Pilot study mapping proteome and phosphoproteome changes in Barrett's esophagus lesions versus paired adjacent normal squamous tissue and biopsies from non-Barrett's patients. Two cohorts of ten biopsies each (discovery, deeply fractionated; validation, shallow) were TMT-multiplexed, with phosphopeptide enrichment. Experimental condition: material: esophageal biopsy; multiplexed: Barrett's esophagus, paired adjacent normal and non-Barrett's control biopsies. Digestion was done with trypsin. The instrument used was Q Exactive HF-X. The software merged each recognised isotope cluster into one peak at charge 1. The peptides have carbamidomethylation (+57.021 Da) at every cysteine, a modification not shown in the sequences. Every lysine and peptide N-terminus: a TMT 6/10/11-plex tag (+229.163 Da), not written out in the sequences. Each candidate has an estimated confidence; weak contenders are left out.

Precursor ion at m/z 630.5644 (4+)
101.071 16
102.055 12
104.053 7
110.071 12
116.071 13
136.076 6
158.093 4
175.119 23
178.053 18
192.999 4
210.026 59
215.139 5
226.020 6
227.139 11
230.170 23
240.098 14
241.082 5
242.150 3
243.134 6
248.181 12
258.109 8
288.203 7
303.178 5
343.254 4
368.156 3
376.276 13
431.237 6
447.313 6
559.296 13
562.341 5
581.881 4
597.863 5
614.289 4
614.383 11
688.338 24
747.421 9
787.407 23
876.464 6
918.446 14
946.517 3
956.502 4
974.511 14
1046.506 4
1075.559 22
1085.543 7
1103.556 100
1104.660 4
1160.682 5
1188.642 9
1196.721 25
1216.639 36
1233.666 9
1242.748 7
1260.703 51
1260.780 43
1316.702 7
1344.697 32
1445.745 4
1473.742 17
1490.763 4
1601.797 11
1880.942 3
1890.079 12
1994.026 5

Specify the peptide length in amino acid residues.
It has 19 residues.

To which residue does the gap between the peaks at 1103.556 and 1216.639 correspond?
Observed 113.083, residue mass 113.084, matched to leucine or isoleucine (L/I).

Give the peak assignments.
y1+ +R	175.119
y2+ +Q	303.178
y3+ +Q	431.237
y4+ +Q	559.296
y5+ +E	688.338
y6+ +V	787.407
y7+ +M	918.446
y8+ +Q	1046.506
b3+ +RLD	614.383
b7+	974.511
b8+ +E	1103.556
b9+ +L	1216.639
b10+ +Q	1344.697
b11+ +E	1473.742
b12+ +Q	1601.797
y1-NH3+	158.093
b7-H2O+	956.502
b8-H2O+	1085.543
a7+	946.517
a8+	1075.559
a9+	1188.642
a10+	1316.702
a11+	1445.745
internal EL-CO	215.139
internal QE-H2O	240.098
internal LQ	242.150
internal EL	243.134
internal QE	258.109
imm(Q)	101.071
imm(E)	102.055
imm(M)	104.053
whole tag	230.170

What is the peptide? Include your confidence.
RLDGESSELQEQMVEQQQR, 99%

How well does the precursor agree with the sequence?
Since the calculated m/z is 630.5644, the error works out to 0.0 ppm.

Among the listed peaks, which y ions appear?
y1, y2, y3, y4, y5, y6, y7 and y8.

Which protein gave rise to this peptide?
Myosin-14 (MYH14, Q7Z406), residues 1076 to 1094.

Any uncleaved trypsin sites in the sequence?
n = 1; after R1.